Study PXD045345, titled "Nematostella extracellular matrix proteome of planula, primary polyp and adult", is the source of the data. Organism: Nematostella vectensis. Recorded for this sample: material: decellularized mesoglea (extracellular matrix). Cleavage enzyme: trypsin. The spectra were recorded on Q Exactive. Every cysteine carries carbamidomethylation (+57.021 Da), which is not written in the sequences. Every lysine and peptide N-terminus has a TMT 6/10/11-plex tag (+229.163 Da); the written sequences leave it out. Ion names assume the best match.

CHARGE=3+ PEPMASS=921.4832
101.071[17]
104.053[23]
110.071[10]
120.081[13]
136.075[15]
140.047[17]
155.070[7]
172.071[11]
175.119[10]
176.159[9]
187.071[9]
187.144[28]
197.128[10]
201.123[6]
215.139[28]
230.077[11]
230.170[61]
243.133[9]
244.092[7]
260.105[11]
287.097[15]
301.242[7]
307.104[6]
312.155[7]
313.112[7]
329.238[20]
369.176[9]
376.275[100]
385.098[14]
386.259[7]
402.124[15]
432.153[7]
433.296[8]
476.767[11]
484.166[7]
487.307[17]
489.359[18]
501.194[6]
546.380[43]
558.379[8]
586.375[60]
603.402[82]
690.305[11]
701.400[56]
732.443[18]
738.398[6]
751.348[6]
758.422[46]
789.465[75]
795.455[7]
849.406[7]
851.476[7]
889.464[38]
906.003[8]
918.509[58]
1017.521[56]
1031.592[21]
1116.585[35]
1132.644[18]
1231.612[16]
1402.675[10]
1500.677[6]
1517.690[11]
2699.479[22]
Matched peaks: {"376.275": "y1", "489.359": "y2", "546.380": "y3", "603.402": "y4", "732.443": "y5", "789.465": "y6", "918.509": "y7", "1031.592": "y8", "1132.644": "y9", "329.238": "b1", "386.259": "b2", "487.307": "b3", "586.375": "b4", "701.400": "b5", "758.422": "b6", "889.464": "b7", "1017.521": "b8", "1116.585": "b9", "1231.612": "b10", "1402.675": "b12", "1500.677": "b13-NH3", "301.242": "a1", "558.379": "a4", "172.071": "NG internal", "187.071": "EG internal", "187.144": "IT-CO internal", "197.128": "IT-H2O internal", "201.123": "TV internal", "215.139": "IT internal", "230.077": "DN internal", "243.133": "IE internal", "244.092": "GEG internal", "260.105": "MQ internal", "287.097": "DNG internal", "402.124": "DNGD internal", "432.153": "DGMQ internal", "101.071": "imm. Q", "104.053": "imm. M", "230.170": "cleaved tag"}
Proposed peptides:
#1 VGTVDGMQVDNGDITIEGEGGLK (confidence 99%)
Modifications: only the fixed ones | Share of listed intensity explained: 82% | Bonds covered: 20 of 22 | Organism: Nematostella vectensis | Observed mass: 2761.428 Da